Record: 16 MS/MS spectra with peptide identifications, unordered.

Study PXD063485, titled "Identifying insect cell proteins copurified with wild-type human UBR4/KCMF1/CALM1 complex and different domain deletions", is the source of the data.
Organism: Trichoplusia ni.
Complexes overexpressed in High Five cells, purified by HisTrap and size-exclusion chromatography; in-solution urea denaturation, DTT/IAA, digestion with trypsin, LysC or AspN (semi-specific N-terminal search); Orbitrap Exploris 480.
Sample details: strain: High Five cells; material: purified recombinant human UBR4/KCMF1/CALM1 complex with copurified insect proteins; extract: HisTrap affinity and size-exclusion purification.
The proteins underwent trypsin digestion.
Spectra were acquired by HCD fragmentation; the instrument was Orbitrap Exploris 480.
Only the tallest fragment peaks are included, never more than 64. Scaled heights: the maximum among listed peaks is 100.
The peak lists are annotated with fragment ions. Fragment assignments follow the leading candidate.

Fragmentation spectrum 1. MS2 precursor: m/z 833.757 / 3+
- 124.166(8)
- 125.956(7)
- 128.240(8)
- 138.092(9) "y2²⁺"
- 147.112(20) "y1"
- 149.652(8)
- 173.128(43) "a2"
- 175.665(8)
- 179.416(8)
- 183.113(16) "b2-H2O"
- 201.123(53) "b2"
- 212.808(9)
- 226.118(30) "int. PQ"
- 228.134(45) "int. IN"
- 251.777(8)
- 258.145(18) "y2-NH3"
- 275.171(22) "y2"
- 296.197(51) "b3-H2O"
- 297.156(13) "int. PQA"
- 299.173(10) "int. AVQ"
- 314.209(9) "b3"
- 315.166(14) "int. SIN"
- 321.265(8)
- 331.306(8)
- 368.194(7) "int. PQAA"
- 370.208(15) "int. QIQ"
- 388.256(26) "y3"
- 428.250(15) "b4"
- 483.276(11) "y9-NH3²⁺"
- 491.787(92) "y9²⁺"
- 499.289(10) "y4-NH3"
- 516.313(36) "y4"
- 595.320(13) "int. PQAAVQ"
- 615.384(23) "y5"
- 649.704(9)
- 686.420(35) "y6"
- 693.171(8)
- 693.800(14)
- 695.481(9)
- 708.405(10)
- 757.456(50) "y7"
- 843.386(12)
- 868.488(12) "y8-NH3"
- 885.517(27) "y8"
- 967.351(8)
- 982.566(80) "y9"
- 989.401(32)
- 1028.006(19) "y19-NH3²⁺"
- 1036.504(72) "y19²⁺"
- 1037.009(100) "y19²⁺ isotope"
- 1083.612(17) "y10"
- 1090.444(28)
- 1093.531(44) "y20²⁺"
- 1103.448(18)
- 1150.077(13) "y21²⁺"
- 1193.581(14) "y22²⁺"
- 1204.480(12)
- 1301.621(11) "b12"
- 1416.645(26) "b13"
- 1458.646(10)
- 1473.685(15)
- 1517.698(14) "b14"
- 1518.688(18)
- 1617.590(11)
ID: LSINPEDRMSTGDTPQAAVQIQK
Chance of being right: 99%
PTMs: none
Backbone bonds with an ion: 15 of 22

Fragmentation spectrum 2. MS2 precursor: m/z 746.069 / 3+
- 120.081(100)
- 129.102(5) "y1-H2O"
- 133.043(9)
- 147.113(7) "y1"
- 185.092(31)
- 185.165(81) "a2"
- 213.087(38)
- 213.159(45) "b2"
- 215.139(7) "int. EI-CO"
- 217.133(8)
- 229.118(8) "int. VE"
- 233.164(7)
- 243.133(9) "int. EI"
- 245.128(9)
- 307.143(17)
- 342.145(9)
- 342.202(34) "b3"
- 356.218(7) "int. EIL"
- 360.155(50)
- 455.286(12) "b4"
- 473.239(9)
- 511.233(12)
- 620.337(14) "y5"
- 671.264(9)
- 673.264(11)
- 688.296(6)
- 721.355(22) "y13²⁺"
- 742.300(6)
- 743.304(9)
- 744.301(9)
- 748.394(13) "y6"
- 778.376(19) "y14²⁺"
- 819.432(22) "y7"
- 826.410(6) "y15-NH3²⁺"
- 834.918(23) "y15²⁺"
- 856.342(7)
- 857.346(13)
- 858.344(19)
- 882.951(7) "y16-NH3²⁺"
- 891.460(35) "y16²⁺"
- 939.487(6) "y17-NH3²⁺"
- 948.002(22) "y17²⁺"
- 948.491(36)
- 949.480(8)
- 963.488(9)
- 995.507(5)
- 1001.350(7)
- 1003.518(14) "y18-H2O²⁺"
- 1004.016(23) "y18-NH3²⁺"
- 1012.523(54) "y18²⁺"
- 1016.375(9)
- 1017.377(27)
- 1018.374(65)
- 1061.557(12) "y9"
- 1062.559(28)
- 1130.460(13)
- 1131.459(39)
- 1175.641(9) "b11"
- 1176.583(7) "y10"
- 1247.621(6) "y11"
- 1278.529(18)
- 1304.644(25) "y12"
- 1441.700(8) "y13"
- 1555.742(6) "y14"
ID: IVEILLNHGADIEAQSERTK
Chance of being right: 99%
PTMs: none
Backbone bonds with an ion: 14 of 19

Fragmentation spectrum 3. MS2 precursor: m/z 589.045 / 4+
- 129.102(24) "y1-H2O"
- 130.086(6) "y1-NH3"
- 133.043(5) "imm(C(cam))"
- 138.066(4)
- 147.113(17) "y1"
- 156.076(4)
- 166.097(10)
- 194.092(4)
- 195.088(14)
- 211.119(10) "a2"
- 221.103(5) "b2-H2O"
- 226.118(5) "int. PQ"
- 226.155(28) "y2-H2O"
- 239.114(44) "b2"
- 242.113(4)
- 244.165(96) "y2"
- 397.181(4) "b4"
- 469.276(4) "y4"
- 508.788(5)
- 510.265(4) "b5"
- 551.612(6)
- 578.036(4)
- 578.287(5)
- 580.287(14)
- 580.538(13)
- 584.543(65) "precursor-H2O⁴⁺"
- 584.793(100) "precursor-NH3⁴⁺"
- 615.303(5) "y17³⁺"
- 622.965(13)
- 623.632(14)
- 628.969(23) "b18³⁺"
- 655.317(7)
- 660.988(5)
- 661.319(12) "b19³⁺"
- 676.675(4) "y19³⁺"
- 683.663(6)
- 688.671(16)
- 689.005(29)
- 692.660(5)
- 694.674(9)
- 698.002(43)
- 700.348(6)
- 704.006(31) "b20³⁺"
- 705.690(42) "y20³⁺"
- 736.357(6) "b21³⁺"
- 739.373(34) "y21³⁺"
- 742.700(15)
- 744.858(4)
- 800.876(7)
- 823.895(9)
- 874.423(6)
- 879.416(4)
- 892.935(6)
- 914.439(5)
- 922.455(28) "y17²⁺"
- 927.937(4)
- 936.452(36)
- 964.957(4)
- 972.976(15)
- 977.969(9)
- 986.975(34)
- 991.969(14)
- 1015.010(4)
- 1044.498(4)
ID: HTSALC(cam)NAC(cam)RVASGRTAAPQPK
Chance of being right: 90%
PTMs: carbamidomethylation on C6 and carbamidomethylation on C9
Backbone bonds with an ion: 9 of 21

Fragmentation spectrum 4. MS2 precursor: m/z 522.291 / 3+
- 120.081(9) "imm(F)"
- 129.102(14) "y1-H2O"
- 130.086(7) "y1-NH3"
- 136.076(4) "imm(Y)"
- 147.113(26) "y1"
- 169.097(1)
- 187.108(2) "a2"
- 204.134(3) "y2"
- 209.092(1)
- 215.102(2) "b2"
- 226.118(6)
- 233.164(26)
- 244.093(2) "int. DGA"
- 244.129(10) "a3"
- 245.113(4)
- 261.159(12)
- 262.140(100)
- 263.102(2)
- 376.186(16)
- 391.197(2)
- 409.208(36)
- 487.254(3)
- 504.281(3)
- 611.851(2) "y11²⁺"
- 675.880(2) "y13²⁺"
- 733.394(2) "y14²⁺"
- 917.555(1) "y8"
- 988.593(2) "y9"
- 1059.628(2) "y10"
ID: VDGAYAAVRFPTIGK
Chance of being right: 90%
PTMs: none
Backbone bonds with an ion: 8 of 14

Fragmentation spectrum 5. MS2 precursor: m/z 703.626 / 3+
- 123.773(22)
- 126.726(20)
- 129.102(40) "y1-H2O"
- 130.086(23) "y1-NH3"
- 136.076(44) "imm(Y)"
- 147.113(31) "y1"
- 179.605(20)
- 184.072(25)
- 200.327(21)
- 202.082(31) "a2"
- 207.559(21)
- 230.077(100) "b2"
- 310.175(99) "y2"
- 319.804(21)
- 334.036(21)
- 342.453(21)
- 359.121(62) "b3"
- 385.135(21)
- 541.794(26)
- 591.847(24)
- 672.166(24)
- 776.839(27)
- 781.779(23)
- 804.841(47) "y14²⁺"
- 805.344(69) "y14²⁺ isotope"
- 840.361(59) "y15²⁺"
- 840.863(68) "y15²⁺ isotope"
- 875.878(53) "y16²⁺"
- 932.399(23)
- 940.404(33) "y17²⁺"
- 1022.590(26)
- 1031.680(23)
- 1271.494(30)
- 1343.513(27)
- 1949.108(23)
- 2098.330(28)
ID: NDEAAGPQARDDDDDDVYK
Chance of being right: 90%
PTMs: none
Backbone bonds with an ion: 6 of 18

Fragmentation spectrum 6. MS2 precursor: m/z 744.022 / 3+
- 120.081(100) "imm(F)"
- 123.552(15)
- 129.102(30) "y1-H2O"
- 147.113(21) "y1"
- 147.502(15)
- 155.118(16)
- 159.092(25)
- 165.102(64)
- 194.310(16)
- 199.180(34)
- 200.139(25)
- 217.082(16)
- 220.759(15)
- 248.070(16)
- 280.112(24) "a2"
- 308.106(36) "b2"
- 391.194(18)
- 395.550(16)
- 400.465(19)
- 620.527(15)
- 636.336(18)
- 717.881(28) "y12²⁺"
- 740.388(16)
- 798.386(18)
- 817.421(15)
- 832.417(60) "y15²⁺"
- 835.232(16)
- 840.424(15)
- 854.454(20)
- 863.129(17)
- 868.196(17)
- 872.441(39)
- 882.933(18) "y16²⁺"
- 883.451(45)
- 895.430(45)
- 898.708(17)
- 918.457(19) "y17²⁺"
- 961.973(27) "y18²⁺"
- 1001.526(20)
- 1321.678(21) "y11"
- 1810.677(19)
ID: FC(cam)SATGGDLSEDNLRFLAEK
Chance of being right: 90%
PTMs: carbamidomethylation on C2
Backbone bonds with an ion: 7 of 19

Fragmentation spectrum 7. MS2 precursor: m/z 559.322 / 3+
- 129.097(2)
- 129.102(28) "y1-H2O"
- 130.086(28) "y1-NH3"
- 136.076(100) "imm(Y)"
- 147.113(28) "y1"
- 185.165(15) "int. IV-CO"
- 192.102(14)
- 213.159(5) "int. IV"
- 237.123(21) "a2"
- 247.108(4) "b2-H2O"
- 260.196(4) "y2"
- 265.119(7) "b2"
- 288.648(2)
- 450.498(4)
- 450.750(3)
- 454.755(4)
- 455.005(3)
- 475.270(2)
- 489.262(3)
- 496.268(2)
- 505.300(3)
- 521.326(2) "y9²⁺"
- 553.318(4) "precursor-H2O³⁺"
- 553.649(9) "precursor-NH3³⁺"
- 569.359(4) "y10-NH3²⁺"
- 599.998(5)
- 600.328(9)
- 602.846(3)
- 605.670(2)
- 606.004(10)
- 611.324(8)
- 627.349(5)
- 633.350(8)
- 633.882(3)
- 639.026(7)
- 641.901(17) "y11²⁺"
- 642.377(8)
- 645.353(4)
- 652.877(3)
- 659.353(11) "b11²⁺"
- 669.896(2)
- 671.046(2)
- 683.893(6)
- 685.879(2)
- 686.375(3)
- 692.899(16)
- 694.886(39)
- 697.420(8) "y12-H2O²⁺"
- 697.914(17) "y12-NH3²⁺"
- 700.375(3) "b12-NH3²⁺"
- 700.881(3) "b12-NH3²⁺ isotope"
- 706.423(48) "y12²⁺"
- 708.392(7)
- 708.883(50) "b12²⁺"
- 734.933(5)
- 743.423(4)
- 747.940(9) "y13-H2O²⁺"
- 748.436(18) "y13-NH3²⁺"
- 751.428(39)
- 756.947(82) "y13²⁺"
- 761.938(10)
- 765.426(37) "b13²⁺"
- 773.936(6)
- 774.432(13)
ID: YTEQIVRERAAVLK
Chance of being right: 99%
PTMs: none
Backbone bonds with an ion: 7 of 13

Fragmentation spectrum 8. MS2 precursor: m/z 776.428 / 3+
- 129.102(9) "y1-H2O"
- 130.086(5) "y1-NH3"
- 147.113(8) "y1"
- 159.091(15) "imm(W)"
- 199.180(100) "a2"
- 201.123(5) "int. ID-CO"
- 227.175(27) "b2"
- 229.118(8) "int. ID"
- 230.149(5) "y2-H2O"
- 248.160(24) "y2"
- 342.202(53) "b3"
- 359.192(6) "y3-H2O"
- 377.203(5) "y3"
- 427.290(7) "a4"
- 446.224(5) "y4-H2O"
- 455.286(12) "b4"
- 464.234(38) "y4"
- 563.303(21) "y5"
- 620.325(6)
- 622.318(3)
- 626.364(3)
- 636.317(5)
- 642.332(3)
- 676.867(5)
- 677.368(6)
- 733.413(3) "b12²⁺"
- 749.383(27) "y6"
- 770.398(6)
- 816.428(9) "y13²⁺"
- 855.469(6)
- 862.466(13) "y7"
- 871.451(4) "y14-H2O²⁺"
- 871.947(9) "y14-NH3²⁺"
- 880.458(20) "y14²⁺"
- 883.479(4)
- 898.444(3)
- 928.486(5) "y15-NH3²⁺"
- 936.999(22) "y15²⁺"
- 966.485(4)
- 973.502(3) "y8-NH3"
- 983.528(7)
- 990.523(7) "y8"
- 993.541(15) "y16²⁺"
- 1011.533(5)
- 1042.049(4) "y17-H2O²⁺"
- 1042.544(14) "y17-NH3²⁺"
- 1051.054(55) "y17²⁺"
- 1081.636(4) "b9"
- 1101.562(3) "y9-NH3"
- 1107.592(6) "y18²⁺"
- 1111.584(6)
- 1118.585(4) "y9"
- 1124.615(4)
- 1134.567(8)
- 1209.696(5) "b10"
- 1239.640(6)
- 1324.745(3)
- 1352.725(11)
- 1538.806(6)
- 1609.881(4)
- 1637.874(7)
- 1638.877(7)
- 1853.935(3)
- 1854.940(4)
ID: LIDLIQRTQQQQLWVSETK
Chance of being right: 99%
PTMs: none
Backbone bonds with an ion: 16 of 18

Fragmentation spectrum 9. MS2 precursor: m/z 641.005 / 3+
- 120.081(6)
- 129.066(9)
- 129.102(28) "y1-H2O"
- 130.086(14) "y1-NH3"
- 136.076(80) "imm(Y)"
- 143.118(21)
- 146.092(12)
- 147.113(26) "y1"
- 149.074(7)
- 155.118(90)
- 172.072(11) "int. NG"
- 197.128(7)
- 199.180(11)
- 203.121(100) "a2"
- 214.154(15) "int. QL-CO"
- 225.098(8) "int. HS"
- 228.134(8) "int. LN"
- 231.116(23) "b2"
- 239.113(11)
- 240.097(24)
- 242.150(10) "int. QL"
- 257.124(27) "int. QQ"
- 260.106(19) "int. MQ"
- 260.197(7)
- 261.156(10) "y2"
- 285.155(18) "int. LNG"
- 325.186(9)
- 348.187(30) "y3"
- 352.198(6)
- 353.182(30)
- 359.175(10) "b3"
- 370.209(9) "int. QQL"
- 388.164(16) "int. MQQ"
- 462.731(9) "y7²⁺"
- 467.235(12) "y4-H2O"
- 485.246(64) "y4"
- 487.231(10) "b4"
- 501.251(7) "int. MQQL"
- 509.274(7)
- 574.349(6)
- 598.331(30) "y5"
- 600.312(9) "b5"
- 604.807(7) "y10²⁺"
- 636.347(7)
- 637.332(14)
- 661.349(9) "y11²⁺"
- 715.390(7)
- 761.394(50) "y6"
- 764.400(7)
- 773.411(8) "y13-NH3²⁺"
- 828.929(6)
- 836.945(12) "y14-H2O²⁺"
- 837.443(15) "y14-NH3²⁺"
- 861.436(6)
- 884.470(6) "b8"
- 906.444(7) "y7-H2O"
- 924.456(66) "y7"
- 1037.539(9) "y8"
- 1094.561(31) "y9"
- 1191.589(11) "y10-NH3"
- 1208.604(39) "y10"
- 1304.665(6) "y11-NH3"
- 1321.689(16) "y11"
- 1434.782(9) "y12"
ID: VMQQLLNGLYYIHSNK
Chance of being right: 99%
PTMs: none
Backbone bonds with an ion: 14 of 15

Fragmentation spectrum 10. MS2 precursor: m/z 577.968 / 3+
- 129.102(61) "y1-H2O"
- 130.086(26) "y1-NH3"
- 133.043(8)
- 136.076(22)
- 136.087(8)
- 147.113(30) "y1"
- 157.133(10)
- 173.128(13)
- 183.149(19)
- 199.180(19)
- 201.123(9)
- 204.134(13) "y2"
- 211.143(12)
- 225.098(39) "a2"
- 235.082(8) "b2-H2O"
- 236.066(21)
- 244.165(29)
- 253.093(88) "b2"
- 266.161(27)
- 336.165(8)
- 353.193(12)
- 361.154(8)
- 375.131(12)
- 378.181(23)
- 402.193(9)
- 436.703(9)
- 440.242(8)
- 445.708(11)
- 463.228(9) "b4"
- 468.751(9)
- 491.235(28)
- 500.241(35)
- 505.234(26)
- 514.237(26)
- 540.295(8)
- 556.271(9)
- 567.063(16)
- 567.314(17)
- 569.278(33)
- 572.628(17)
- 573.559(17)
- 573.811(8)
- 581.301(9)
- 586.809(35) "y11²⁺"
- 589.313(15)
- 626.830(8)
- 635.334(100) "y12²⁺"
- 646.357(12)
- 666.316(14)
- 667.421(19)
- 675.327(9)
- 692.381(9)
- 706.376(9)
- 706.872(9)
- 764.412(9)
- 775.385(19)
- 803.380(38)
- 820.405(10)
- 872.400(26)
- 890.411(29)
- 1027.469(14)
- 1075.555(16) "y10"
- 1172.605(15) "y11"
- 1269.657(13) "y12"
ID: DHPLPPPSRLSEAMGK
Chance of being right: 90%
PTMs: none
Backbone bonds with an ion: 6 of 15

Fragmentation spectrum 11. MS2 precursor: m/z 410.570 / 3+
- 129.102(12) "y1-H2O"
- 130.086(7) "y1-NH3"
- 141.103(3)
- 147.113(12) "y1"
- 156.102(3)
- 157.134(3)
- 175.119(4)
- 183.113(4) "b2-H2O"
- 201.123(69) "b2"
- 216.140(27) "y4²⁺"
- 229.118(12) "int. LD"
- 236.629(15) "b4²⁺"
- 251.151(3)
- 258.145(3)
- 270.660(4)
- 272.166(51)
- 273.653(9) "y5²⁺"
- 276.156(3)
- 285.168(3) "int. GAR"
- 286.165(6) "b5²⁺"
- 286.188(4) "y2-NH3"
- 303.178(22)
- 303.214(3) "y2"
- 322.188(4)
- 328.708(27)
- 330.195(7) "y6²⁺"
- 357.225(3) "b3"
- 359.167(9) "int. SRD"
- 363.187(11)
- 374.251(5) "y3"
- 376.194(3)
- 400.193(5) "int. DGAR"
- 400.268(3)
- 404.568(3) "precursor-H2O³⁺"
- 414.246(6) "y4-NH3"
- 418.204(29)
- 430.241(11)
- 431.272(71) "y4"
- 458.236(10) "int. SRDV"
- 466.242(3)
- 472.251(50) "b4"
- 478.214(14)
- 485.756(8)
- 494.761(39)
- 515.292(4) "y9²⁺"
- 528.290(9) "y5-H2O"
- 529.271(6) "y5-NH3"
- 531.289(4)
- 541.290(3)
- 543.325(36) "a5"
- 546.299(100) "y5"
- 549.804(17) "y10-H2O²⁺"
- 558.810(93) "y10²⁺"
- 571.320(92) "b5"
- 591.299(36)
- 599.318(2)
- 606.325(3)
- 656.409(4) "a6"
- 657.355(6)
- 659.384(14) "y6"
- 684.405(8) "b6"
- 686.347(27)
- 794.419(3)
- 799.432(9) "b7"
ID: ISRDVLDGARK
Chance of being right: 99%
PTMs: none
Backbone bonds with an ion: 10 of 10

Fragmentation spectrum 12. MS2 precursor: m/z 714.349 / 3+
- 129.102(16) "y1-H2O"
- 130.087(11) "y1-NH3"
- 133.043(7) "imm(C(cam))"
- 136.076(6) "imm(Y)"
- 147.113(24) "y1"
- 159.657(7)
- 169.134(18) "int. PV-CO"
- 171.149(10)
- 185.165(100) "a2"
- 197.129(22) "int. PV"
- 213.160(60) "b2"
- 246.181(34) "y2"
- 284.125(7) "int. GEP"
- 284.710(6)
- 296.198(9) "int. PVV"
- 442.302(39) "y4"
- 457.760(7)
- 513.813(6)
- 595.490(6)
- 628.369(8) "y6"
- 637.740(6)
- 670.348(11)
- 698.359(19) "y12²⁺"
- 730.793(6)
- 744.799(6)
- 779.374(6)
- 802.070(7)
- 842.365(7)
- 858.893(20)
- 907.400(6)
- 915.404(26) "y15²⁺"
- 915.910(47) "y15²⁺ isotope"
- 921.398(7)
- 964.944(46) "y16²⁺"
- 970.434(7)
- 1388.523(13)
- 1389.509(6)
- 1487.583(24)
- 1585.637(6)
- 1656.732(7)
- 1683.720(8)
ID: LVVNC(cam)C(cam)GPYRMYGEPVVK
Chance of being right: 90%
PTMs: carbamidomethylation on C5 and carbamidomethylation on C6
Backbone bonds with an ion: 7 of 17

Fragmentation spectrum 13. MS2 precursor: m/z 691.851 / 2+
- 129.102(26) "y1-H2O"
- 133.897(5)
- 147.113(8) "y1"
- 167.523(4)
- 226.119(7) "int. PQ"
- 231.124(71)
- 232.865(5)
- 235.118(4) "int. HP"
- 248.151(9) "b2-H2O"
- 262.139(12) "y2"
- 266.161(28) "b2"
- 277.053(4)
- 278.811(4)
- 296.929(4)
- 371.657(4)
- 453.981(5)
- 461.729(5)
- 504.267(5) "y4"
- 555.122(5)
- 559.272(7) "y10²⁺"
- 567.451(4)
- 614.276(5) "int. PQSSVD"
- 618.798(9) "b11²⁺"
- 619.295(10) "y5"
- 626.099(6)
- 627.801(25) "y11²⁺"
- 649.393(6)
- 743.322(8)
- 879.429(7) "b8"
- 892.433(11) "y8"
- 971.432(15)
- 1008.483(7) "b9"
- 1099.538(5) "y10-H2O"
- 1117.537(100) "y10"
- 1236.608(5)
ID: KHPQSSVDEIDK
Chance of being right: 99%
PTMs: none
Backbone bonds with an ion: 8 of 11

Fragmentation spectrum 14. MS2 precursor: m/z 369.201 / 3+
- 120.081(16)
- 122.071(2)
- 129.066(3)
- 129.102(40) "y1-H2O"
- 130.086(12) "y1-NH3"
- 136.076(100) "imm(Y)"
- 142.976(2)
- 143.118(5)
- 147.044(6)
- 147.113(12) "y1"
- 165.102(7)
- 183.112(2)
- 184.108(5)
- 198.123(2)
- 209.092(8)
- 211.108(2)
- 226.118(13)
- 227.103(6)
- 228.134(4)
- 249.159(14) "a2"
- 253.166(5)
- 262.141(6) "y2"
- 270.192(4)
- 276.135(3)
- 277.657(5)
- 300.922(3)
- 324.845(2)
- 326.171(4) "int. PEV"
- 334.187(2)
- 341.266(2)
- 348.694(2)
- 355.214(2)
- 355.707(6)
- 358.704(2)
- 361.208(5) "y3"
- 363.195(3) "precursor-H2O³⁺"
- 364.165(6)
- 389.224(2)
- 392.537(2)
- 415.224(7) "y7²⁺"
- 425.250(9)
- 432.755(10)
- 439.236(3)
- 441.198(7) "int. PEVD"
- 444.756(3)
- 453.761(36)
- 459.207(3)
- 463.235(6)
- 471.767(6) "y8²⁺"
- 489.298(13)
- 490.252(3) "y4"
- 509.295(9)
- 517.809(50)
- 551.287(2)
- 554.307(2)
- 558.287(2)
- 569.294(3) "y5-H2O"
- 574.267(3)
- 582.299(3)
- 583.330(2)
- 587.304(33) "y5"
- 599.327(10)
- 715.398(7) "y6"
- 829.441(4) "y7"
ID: YLNKPEVDK
Chance of being right: 99%
PTMs: none
Backbone bonds with an ion: 8 of 8

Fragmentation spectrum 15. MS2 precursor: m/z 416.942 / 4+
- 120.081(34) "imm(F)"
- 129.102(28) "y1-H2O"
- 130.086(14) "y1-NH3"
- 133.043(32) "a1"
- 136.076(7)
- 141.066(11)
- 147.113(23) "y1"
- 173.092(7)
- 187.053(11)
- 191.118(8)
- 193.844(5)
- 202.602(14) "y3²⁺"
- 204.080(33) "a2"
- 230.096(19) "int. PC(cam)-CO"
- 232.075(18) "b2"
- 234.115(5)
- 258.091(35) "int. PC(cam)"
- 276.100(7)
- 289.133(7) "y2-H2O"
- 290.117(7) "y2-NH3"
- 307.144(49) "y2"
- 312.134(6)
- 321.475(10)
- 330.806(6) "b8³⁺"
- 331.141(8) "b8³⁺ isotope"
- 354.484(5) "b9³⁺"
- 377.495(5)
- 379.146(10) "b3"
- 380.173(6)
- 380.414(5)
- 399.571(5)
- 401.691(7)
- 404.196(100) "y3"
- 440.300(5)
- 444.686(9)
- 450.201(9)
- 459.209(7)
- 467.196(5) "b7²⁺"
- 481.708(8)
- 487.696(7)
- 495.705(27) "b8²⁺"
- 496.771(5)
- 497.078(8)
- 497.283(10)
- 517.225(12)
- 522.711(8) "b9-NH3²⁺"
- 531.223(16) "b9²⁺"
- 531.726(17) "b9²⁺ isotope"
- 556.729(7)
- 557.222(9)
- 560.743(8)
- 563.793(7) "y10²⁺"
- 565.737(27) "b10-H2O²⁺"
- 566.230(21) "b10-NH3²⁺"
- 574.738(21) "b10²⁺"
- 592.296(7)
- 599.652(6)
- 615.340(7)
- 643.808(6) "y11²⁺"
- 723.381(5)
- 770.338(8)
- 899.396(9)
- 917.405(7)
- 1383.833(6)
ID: C(cam)AFC(cam)TRHGASIPC(cam)K
Chance of being right: 99%
PTMs: carbamidomethylation on C1, carbamidomethylation on C4 and carbamidomethylation on C13
Backbone bonds with an ion: 10 of 13

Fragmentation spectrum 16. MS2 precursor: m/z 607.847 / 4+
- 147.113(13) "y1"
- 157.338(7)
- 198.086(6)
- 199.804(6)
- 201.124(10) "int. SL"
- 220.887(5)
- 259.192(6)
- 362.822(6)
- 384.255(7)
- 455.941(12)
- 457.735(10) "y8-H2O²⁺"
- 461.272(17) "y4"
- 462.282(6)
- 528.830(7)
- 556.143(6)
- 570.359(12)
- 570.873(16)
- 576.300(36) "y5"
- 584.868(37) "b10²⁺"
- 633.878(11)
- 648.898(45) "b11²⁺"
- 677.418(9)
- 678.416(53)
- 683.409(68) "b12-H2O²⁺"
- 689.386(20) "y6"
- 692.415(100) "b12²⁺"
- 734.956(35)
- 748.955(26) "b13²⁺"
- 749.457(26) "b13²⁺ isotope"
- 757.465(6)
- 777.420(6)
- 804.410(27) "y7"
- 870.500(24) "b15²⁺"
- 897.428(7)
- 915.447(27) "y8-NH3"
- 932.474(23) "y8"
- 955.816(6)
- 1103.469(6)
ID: VGVNRLRFLIQSLQDLDSNLK
Chance of being right: 90%
PTMs: none
Backbone bonds with an ion: 9 of 20